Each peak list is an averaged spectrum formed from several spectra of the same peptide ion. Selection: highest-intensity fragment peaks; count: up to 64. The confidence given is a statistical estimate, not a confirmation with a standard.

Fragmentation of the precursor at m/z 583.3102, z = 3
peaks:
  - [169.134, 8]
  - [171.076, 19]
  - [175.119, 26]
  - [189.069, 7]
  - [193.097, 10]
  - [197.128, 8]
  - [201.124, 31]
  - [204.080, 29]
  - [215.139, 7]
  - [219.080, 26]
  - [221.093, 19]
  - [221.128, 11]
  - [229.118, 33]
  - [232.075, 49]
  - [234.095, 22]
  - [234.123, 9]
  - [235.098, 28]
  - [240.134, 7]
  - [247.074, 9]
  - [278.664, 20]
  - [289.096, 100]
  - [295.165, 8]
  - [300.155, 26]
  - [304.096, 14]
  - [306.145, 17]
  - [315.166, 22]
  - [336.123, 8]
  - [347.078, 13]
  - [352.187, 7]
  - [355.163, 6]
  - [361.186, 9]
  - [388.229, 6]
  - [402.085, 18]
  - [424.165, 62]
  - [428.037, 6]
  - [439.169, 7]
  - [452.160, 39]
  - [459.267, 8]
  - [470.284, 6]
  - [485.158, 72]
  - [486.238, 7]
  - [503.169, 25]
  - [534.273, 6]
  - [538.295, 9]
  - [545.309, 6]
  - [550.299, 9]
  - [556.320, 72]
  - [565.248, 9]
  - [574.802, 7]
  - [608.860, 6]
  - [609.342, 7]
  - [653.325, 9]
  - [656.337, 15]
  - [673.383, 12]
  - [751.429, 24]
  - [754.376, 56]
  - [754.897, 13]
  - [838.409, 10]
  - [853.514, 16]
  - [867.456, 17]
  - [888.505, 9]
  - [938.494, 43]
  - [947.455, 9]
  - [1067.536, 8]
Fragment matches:
175.119 → y1 +R
388.229 → y4 +GGV
459.267 → y5 +A
556.320 → y6 +P
278.664 → y6 2+
888.505 → y9 +GFK
608.860 → y12 2+ +KTV
673.383 → y13 2+ +E
751.429 → y15 2+ +GV
247.074 → b2 +DM
304.096 → b3 +G
219.080 → a2
Suggested sequence: DMGVEKTVGFKPAGGVR
Certainty: 99%
Modifications: none
Calculated monoisotopic mass: 1746.9087 Da
Intensity explained: 19%
Backbone bonds with an ion: 9 of 16
Taxon: Escherichia coli

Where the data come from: The sample under study is from Escherichia coli. Precursors were fragmented using HCD.